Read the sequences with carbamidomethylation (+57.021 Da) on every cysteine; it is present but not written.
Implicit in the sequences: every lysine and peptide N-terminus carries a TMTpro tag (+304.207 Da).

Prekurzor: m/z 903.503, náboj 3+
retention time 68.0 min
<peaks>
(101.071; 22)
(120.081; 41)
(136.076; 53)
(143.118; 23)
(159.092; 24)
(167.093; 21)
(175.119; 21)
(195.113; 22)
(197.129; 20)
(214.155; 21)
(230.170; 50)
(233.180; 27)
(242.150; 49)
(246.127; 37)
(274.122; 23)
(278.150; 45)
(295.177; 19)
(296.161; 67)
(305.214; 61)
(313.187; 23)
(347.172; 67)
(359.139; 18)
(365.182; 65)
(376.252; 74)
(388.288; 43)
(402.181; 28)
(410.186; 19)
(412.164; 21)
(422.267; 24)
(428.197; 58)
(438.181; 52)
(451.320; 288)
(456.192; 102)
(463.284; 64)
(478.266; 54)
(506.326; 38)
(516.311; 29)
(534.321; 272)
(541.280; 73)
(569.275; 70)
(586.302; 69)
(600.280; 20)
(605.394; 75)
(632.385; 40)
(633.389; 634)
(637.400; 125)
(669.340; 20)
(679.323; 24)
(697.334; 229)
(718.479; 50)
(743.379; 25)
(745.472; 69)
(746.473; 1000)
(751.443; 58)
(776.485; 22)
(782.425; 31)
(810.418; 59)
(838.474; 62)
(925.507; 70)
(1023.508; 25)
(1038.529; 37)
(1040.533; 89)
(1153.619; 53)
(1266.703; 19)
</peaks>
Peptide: ASAVLPPTCIQLLDSSNWK, 0.99
PTMs: only the fixed ones; Calculated mass: 2707.4864 Da; Backbone bonds with an ion: 13 of 18; Taxon: Homo sapiens
Peak assignments:
746.473	b5
633.389	b4
451.320	y1
534.321	b3
697.334	internal-PPTCIQ
637.400	y2
456.192	internal-PPTC
1040.533	y6
605.394	a4
376.252	b1
925.507	y5
569.275	internal-PPTCI
296.161	internal-PPT
463.284	b2
838.474	y4
305.214	cleaved tag
751.443	y3
1153.619	y7
718.479	a5
242.150	internal-IQ
278.150	internal-PPT-H2O
506.326	a3
246.127	internal-CI-CO
516.311	b3-H2O
402.181	internal-CIQ
1023.508	y6-NH3
159.092	immonium W
274.122	internal-CI
101.071	immonium Q
195.113	internal-PP
214.155	internal-IQ-CO
600.280	internal-PTCIQ
1266.703	y8
359.139	internal-PTC

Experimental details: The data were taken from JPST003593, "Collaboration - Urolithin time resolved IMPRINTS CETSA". Origin (species): Homo sapiens. Conditions of this sample: strain: HEK293; material: cells; fraction: 18. Proteolytic enzyme: trypsin. Instrument: Q Exactive; fragmentation: HCD.